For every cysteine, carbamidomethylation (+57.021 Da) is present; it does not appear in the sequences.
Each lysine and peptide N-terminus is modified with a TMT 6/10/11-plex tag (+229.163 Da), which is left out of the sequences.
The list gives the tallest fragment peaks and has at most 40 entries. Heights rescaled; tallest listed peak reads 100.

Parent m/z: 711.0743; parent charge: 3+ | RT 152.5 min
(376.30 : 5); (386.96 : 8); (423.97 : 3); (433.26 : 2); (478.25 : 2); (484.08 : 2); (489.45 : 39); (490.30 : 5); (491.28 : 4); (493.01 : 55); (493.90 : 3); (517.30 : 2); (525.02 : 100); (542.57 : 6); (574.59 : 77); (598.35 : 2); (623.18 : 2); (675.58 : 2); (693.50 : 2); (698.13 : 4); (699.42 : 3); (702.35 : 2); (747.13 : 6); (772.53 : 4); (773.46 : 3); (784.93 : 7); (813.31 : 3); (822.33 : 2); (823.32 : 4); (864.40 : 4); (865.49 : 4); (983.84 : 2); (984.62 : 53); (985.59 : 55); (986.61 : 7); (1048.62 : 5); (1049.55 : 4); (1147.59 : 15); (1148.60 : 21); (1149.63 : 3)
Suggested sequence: SEAPSYIAVPDPSVLK - high
Modified residues: only the fixed ones | Elemental formula: C92[13C]8H161N19[15N]2O29 | Theoretical neutral mass: 2130.1978 Da | Intensity explained: 72% | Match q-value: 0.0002
Fragment ions:
376.30,y1
386.96,y5++
489.45,y2
490.30,y2 iso1
493.01,y7++
517.30,b3
525.02,b8++
542.57,y8++
574.59,b9++
675.58,y4
772.53,y5
864.40,b6
984.62,y7
1048.62,b8
1049.55,b8 iso1
1147.59,b9

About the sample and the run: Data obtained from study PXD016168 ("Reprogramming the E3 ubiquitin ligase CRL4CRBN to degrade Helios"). The sample under study is from Homo sapiens. Recorded for this sample: run type: fraction series; strain: Jurkat; material: cells; health: T-cell acute lymphoblastic leukemia cell line; time: 4 hours; tmt channels: vehicle (DMSO) x3, ALV1 1 µM, ALV2 1 µM; fraction: 1. Cleaved with trypsin. The instrument in this experiment was Orbitrap Fusion Lumos; ions were fragmented by CID. Expect fragment mass errors of up to 0.5 m/z.